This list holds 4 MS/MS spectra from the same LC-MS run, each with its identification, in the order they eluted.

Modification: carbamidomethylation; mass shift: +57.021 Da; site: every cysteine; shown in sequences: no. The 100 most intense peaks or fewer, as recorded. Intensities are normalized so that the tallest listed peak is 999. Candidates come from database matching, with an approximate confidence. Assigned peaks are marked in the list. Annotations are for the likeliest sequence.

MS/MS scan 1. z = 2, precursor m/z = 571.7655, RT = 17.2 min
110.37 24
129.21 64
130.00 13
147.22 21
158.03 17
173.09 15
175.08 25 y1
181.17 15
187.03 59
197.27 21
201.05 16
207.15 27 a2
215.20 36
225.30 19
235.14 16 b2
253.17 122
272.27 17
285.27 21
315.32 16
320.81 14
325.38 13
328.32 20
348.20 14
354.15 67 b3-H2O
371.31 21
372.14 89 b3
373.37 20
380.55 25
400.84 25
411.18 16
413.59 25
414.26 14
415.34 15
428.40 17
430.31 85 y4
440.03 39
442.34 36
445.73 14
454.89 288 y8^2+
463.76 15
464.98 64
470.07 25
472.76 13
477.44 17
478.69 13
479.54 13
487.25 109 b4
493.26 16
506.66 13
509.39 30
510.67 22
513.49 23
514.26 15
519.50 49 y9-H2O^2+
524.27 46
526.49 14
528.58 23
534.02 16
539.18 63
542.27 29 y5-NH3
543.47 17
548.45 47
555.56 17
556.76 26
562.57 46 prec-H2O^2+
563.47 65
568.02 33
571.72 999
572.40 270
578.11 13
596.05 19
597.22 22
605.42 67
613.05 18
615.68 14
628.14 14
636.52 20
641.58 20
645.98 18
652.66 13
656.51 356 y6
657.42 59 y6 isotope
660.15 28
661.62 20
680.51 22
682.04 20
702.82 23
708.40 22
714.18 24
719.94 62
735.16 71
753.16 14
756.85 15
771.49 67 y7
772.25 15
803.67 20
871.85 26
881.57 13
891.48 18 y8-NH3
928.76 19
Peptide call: SFHDPEPSAR
ID confidence: 99%
Could also be: -

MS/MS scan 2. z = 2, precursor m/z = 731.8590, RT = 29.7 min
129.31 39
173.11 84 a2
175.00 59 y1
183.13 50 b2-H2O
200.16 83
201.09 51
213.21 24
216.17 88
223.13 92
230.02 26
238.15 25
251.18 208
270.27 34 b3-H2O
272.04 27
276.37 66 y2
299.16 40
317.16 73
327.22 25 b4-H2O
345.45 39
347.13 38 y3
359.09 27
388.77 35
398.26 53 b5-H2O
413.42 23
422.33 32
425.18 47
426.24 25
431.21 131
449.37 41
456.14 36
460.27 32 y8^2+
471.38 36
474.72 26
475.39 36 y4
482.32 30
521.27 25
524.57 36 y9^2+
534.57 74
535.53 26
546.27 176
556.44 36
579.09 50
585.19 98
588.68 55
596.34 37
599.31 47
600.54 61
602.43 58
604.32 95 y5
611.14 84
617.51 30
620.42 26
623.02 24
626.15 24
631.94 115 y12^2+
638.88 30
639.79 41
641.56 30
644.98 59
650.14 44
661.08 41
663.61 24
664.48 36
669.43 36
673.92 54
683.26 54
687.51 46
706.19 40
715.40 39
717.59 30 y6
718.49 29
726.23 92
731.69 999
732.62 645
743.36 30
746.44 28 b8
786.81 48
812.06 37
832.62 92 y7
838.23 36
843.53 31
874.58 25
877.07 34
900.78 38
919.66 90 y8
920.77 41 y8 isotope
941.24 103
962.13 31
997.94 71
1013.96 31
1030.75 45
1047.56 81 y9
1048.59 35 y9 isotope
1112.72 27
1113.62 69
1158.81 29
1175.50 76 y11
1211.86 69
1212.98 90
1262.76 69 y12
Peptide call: VTSGAQSDIEQATR
ID confidence: 99%
Could also be: -

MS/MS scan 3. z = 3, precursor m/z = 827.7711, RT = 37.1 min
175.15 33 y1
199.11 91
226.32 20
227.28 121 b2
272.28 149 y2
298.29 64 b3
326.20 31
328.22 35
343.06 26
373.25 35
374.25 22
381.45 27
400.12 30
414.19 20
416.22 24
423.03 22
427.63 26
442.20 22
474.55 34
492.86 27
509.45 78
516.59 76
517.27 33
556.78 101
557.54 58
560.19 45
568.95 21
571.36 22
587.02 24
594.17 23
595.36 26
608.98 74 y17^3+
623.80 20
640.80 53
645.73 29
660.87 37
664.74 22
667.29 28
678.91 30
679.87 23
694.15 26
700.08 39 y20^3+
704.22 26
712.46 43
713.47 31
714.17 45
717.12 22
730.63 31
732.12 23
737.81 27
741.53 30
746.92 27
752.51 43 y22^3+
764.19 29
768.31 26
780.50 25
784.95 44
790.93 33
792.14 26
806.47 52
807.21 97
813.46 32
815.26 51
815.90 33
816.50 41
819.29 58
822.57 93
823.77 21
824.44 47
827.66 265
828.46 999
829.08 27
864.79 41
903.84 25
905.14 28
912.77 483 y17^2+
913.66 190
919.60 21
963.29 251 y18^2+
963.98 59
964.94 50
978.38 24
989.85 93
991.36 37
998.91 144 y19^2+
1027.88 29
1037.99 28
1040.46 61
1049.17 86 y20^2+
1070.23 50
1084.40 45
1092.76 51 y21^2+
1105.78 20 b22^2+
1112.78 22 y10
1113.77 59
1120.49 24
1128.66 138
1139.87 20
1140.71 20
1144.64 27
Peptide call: LLASTATPTVTPTDKPGSARDEPR
ID confidence: 99%
Could also be: -

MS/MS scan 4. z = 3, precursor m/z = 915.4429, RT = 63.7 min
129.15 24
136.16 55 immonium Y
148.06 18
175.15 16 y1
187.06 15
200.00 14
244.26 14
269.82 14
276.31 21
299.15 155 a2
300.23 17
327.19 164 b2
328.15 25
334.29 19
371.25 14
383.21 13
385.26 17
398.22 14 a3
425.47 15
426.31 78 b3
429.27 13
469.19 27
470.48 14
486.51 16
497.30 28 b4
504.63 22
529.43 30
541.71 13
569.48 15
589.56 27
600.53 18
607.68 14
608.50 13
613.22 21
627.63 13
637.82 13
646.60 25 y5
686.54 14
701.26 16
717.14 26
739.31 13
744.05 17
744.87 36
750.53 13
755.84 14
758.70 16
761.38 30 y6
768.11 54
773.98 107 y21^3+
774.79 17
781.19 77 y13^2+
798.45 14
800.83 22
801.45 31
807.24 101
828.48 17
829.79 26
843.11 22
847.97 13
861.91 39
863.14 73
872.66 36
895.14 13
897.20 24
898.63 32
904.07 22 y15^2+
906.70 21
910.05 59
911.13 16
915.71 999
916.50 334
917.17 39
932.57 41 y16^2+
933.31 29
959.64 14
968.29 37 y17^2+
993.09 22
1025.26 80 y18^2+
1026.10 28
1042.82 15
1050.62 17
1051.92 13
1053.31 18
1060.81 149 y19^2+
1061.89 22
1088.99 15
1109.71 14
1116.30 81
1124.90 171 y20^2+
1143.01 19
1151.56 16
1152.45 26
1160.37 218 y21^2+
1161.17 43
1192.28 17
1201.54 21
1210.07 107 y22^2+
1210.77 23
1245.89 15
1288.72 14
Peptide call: YYVAQANAGMDEGRKLTDDLVVCR
ID confidence: 99%
Could also be: -

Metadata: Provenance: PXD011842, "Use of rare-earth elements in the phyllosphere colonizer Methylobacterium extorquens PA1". The sample derives from Methylorubrum extorquens PA1. Recorded for this sample: strain: PA1; material: bacterial cells. Proteins were subjected to digestion with trypsin. Fragment spectra were generated by HCD and measured on Orbitrap Fusion. Expect fragment mass errors of up to 0.5 m/z.